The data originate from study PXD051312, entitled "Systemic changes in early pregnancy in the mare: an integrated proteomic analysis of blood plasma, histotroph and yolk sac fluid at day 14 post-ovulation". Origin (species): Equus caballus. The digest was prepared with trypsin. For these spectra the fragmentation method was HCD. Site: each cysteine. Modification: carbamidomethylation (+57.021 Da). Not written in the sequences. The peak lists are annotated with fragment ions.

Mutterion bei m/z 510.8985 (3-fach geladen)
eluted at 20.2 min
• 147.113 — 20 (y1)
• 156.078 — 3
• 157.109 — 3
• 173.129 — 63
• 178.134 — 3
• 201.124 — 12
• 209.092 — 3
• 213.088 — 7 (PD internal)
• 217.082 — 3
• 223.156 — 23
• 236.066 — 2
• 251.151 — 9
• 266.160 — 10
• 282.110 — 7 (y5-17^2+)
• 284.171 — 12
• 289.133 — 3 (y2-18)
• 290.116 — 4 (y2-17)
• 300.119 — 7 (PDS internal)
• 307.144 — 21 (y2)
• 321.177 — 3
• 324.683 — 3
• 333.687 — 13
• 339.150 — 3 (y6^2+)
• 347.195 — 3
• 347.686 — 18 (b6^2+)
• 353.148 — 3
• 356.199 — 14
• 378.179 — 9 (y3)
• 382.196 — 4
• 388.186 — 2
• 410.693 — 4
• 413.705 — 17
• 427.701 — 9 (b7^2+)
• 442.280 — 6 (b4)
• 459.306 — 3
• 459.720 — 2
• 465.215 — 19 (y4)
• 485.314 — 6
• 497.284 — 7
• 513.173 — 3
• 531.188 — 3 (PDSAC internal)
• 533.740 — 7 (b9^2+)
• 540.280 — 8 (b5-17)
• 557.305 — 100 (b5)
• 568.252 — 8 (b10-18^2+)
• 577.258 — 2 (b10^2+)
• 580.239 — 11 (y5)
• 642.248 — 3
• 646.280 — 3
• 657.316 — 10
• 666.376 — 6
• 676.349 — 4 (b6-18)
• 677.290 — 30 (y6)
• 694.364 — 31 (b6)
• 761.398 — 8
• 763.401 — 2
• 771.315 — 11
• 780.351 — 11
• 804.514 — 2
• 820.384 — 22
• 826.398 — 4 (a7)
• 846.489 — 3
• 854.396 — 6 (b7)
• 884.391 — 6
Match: RTIADHCPDSACK
P(correct): 99%
Also possible: -
PTMs: only the fixed ones | Molecular formula: C60H99N21O22S2 | Calculated mass: 1529.6715 Da | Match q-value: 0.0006 | Neutral mass: 1529.674 Da | Order not shown by the fragments: R1-A4